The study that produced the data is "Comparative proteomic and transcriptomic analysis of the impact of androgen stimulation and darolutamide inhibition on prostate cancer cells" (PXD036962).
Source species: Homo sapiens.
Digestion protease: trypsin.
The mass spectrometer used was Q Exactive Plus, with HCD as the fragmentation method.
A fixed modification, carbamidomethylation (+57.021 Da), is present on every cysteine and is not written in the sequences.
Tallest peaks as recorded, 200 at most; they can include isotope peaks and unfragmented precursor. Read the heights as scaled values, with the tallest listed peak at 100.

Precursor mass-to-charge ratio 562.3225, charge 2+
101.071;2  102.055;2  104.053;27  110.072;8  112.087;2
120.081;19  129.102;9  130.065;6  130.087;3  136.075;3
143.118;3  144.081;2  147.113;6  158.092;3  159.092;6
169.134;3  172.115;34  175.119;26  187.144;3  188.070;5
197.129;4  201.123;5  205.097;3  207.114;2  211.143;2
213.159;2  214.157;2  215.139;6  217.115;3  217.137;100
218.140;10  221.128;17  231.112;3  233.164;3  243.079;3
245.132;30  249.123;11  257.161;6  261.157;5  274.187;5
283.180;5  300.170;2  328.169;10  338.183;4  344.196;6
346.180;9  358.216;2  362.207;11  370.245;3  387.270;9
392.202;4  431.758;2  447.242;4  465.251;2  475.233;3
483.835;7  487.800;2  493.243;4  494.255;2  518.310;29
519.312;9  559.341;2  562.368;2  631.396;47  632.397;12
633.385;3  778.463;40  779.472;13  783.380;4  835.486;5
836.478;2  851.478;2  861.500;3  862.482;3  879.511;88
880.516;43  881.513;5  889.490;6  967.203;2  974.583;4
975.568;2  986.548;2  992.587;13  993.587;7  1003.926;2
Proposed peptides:
1. MLTFLMLVR (99%)
Mods: none
Precursor error: +1.0 ppm
Matched intensity: 79%
Bonds covered: 8 of 8
Organism: Homo sapiens
Labelled peaks: 217.137 (a2), 879.511 (y7), 631.396 (y5), 880.516 (y7 isotope), 778.463 (y6), 245.132 (b2), 518.310 (y4), 104.053 (imm. M), 175.119 (y1), 120.081 (imm. F), 221.128 (internal-TF-CO), 779.472 (y6 isotope), 992.587 (y8), 632.397 (y5 isotope), 249.123 (internal-TF), 362.207 (internal-LTF), 328.169 (b3-H2O), 218.140 (a2 isotope), 519.312 (y4 isotope), 346.180 (b3), 387.270 (y3), 993.587 (y8 isotope), 257.161 (y2-NH3), 344.196 (internal-LTF-H2O), 215.139 (internal-LT), 881.513 (y7 2nd isotope), 274.187 (y2), 261.157 (internal-FL), 197.129 (internal-LT-H2O), 493.243 (b4), 392.202 (internal-FLM), 974.583 (y8-H2O), 370.245 (y3-NH3), 233.164 (internal-FL-CO), 862.482 (y7-NH3), 231.112 (internal-TF-H2O), 861.500 (y7-H2O), 158.092 (y1-NH3), 187.144 (internal-LT-CO), 475.233 (b4-H2O), 487.800 (y8-H2O++), 358.216 (internal-LML), 213.159 (internal-LV), 975.568 (y8-NH3), 465.251 (a4), 112.087 (imm. R-NH3)